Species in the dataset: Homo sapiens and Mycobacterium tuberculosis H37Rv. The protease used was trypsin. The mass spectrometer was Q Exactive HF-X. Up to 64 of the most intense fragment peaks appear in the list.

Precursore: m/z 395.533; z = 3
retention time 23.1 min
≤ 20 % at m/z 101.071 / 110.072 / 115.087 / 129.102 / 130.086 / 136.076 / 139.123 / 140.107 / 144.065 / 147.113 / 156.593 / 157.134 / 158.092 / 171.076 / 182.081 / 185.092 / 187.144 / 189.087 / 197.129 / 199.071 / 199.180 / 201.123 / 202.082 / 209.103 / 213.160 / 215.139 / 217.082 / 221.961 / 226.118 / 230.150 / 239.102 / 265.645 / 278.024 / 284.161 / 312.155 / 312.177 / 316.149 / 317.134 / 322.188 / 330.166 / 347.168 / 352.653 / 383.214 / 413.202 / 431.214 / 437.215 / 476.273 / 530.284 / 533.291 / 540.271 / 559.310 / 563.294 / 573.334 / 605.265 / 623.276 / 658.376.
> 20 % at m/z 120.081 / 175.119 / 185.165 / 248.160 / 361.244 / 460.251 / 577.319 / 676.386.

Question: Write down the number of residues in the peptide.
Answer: It contains 10 residues.

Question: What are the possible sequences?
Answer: DPQSNLFAHR (near certain)

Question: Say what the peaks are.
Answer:
y1	175.12
y2	312.18
y2²⁺	156.59
y3	383.21
y4	530.28
y4²⁺	265.65
y5²⁺	322.19
y1-NH3	158.09
a2	185.09
immonium Q	101.07
immonium H	110.07
immonium F	120.08

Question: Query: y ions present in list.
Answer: y1, y2, y3, y4 and y5.